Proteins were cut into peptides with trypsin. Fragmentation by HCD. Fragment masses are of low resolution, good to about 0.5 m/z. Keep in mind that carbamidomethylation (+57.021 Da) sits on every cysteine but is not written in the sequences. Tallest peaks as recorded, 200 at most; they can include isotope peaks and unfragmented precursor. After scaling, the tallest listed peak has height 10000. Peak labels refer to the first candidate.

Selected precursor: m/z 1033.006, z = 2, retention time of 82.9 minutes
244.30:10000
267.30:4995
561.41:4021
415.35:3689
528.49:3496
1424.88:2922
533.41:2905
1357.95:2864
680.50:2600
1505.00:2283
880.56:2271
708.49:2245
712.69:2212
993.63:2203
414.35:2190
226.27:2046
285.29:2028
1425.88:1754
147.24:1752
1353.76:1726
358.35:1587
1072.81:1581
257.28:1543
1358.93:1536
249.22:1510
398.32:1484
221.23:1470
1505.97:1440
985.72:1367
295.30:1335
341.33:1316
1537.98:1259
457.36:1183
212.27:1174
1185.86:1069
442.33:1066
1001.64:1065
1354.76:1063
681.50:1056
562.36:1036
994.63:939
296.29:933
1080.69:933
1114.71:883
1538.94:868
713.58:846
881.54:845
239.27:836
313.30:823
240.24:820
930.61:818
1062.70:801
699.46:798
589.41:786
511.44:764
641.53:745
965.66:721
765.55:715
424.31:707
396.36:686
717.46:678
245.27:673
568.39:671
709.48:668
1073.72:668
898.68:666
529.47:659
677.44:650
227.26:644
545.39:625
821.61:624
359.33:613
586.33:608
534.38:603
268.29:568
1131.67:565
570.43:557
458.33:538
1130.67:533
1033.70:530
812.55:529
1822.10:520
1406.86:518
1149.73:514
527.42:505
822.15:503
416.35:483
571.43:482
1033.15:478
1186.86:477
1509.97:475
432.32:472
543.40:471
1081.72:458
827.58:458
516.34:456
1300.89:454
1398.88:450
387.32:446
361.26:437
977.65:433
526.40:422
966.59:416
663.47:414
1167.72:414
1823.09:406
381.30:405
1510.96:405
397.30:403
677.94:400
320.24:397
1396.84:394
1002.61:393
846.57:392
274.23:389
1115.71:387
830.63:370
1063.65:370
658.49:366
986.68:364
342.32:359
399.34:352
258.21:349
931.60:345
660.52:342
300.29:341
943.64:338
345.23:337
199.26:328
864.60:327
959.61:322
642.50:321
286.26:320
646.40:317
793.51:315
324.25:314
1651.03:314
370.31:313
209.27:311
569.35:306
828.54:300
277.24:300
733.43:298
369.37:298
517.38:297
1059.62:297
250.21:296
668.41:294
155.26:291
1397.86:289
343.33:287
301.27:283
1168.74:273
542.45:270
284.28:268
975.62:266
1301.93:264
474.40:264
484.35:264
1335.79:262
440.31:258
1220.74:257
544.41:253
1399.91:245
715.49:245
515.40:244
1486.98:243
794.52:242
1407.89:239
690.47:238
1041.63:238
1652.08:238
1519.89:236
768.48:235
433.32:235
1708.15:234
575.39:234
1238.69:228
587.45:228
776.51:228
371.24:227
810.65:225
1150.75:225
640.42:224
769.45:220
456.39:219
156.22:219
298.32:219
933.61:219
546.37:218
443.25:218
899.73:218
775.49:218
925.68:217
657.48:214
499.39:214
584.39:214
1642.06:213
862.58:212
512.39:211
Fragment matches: {"244.30": "y2", "267.30": "a2", "561.41": "b4", "415.35": "y4", "528.49": "y5", "1424.88": "b13", "533.41": "a4", "1357.95": "y14", "680.50": "a5", "1505.00": "y15", "880.56": "b7", "708.49": "b5", "712.69": "y7", "993.63": "b8", "226.27": "y2-H2O", "1425.88": "b13 isotope", "147.24": "y1", "1353.76": "b12", "358.35": "y3", "1072.81": "y11", "1358.93": "y14 isotope", "398.32": "y4-NH3", "1505.97": "y15 isotope", "985.72": "y10", "295.30": "b2", "341.33": "y3-NH3", "1537.98": "b14", "1185.86": "y12", "1354.76": "b12 isotope", "562.36": "b4 isotope", "994.63": "b8 isotope", "1080.69": "b9", "1538.94": "b14 isotope", "713.58": "y7 isotope", "881.54": "b7 isotope", "1062.70": "b9-H2O", "511.44": "y5-NH3", "641.53": "y6", "965.66": "a8", "765.55": "b6", "424.31": "b3", "396.36": "a3", "709.48": "b5 isotope", "1073.72": "y11 isotope", "898.68": "y9", "529.47": "y5 isotope", "1822.10": "b17", "1406.86": "b13-H2O", "1149.73": "b10-H2O", "416.35": "y4 isotope", "1186.86": "y12 isotope", "543.40": "b4-H2O", "1081.72": "b9 isotope", "827.58": "y8", "1300.89": "y13", "1167.72": "b10", "1823.09": "b17 isotope", "1063.65": "b9-H2O isotope", "986.68": "y10 isotope", "399.34": "y4-NH3 isotope", "642.50": "y6 isotope", "1651.03": "b15", "828.54": "y8 isotope", "277.24": "b2-H2O", "975.62": "b8-H2O", "1301.93": "y13 isotope", "1335.79": "b12-H2O", "1220.74": "b11-H2O", "1486.98": "y15-H2O", "1407.89": "b13-H2O isotope", "690.47": "b5-H2O", "1652.08": "b15 isotope", "1519.89": "b14-H2O", "1238.69": "b11", "810.65": "y8-NH3", "1150.75": "b10-H2O isotope", "899.73": "y9 isotope", "1642.06": "y16", "862.58": "b7-H2O", "512.39": "y5-NH3 isotope"}
First choice: FFEHFGDLSSADAILGNPK
ID confidence: 0.99
PTMs: none; Calculated monoisotopic mass: 2063.9953 Da; Explained intensity: 62%; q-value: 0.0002